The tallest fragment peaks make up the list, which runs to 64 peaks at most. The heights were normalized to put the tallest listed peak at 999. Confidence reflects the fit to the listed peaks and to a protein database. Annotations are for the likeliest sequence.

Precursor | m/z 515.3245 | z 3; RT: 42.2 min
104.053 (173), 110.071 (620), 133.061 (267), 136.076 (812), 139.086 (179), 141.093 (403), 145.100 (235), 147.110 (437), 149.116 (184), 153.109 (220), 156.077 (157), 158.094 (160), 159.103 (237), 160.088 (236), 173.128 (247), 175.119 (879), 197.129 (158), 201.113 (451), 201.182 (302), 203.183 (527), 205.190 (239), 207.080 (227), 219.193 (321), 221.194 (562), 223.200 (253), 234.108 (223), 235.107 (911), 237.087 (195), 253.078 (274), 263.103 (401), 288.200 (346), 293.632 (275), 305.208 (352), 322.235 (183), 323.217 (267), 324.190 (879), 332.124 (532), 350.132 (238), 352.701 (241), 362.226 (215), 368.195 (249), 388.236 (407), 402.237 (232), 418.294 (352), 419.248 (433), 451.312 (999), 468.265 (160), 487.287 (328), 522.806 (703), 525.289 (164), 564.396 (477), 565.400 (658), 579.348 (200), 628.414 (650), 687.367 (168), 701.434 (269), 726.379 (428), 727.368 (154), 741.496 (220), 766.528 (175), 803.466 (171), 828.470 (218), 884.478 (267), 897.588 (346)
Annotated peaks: 175.12: y1+ +R; 288.20: y2+ +L; 628.41: y5+ +QIV; 741.50: y6+ +L; 352.70: b3++ +[iTRAQ8plex]-ENR; 803.47: b4+ +V; 402.24: b4++; 522.81: b6++ +LQ; 579.35: b7++ +I; 158.09: y1-NH3+; 687.37: b3-NH3+
Leading candidate: [iTRAQ8plex]-ENRVLQIVLR - 0.99
PTMs: an iTRAQ 8-plex tag on the N-terminus | Matched intensity: 18% | Bonds covered: 7 of 9 | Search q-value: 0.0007 | Protein's organism: Penaeus vannamei | Precursor neutral mass: 1542.952 Da | Stretches of unproven order: E1-R3

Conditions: Sample species: Penaeus vannamei. Recorded for this sample: material: hepatopancreas; treatment: white spot syndrome virus infection; time: 12 h post infection. Enzyme used for proteolysis: trypsin. Instrument = Q Exactive HF.